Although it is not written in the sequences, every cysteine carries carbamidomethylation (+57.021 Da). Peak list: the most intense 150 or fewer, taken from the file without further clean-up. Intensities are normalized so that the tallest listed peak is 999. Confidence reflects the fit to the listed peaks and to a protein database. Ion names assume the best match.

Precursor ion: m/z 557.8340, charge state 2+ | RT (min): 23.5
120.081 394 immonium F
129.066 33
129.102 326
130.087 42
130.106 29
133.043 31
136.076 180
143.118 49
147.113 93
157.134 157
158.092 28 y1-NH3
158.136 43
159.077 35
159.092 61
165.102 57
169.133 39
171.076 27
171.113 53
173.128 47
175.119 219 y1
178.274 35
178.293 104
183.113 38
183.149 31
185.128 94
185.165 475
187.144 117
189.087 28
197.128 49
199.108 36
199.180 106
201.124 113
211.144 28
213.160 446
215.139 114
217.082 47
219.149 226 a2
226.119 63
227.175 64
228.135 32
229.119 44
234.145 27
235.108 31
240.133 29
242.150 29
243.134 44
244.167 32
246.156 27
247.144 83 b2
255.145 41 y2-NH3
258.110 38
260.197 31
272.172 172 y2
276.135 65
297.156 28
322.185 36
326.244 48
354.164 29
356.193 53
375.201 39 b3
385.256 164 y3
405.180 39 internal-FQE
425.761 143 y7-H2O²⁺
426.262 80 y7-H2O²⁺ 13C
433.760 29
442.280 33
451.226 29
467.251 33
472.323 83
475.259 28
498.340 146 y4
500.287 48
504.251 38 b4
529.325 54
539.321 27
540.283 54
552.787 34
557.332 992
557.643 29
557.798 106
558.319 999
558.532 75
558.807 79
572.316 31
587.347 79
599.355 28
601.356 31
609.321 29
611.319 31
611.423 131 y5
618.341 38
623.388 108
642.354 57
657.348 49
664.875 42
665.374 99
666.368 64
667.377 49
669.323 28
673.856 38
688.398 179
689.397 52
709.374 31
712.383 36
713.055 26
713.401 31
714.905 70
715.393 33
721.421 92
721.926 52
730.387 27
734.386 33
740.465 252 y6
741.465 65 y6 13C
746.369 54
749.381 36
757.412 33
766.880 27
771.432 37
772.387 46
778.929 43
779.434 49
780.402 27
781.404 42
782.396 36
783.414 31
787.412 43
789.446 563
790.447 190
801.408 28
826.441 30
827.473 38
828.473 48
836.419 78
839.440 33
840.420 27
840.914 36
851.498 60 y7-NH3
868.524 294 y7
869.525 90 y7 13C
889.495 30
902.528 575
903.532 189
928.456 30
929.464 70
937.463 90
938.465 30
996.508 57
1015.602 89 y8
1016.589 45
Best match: VFQELLLPR
Match probability: 99%
Close rivals: none close
Modifications: none | Molecular formula: C53H87N13O13 | Precursor mass error: -1.1 ppm | Explained intensity: 21% | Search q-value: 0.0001 | Species: Mus musculus | Observed mass: 1113.653 Da | Residues whose order the peaks leave open: none
Probable second peptide in the scan: VLITTDLLAR, charge 2, m/z 557.84; its peaks: b2 (213.160) | y2 (246.156) | b3 (326.244) | y4 (472.323) | y5 (587.347) | y6 (688.398) | y7 (789.446) | y8 (902.528)

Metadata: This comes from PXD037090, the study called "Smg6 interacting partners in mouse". Organism: Mus musculus. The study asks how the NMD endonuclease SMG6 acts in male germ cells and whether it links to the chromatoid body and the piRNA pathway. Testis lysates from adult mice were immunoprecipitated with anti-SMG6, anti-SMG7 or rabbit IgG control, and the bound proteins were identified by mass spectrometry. Peptides were generated by digestion with trypsin. Fragment spectra were generated by HCD and measured on LTQ Orbitrap Elite.